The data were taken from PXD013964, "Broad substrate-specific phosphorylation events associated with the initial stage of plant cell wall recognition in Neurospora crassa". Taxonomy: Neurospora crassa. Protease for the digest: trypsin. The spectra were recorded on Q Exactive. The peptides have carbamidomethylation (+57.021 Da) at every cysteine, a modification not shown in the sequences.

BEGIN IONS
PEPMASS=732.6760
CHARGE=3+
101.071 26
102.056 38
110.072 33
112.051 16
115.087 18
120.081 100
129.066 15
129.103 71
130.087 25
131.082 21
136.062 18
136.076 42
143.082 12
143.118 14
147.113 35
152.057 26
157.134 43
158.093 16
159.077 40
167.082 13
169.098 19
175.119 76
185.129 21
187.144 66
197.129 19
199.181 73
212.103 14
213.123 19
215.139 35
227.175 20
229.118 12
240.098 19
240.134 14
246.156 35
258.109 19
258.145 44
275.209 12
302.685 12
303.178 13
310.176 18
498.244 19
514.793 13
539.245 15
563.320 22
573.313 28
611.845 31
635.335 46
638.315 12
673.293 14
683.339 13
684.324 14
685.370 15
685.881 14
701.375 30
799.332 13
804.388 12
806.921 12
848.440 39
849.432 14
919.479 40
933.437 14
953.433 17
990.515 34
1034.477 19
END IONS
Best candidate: SAVVDENGS[+79.9663]PGLAAFQNNGLR (0.90)
Chemical formula: C89H143N28O35P
Calculated monoisotopic mass: 2195.0008 Da
Mass error: +2.4 ppm
Matched intensity: 33%
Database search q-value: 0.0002
Source protein: Spc7 kinetochore protein domain-containing protein (NCU03103, Q7SFZ1)
Taxon: Neurospora crassa
Fragment matches: 101.071: Q immonium, 102.056: E immonium, 120.081: F immonium, 131.082: a2, 158.093: y1-NH3, 159.077: b2, 175.119: y1, 240.134: b3-H2O, 258.145: b3, 573.313: y5, 701.375: y6, 848.440: y7, 919.479: y8, 990.515: y9